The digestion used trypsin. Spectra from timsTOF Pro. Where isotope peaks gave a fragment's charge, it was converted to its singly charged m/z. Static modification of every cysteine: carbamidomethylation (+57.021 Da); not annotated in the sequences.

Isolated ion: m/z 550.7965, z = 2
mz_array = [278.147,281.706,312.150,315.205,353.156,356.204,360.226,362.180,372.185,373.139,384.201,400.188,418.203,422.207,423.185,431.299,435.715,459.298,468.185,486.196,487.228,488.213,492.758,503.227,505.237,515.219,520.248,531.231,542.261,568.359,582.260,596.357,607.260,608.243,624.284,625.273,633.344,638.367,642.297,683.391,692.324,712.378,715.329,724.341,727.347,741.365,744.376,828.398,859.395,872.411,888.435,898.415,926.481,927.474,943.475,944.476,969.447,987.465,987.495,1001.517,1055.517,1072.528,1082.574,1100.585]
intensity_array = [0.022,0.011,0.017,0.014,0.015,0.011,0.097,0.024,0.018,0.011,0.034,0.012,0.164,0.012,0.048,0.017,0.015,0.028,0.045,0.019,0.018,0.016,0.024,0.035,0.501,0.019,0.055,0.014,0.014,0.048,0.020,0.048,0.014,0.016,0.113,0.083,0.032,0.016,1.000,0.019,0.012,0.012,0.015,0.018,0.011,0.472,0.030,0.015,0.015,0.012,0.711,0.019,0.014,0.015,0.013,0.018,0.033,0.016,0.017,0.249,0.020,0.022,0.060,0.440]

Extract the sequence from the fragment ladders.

The precursor sits at m/z 550.7965 with charge 2+, so the neutral mass is 1099.578 Da.

The y series is read from the C-terminus and starts from water plus a proton (19.018):
y? 418.203: +399.185 = a gap, not read here
y? 505.237: +87.034 = S
y? 642.297: +137.060 = H
y? 741.365: +99.068 = V
y? 888.435: +147.070 = F
y? 1001.517: +113.082 = L/I
MH+ minus the last y ion: 99.07 = V

b series from the N-terminal end, starting value H+ (1.007):
b? 360.226: +359.219 = a gap, not read here
b? 459.298: +99.072 = V
b? 596.357: +137.059 = H
b? 683.391: +87.034 = S
b? 926.481: +243.090 = a gap (could be D + Q, or E + N, or G + W, in either order)
What remains between the final b ion and the whole peptide (MH+, less water)? 156.09 = R

What the steps support is VLFVHS[243.090]R; they leave the rest open. Mass does not tell L from I, so L stands for either.

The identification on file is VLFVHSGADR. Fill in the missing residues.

GAD accounts for the 243.090 gap (calc. 243.086).
The peptide's calculated mass is 1099.577 Da.

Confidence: secure
Fragment annotation:
642.297,y6
888.435,y8
505.237,y5
741.365,y7
1100.585,precursor
1001.517,y9
418.203,y4
624.284,y6-H2O
360.226,b3
625.273,y6-NH3
596.357,b5
568.359,a5
384.201,int FVH
459.298,b4
362.180,y7-H2O 2+
683.391,b6
724.341,y7-NH3
487.228,y5-H2O
488.213,y5-NH3
435.715,y8-H2O 2+
353.156,int HSGA
926.481,b9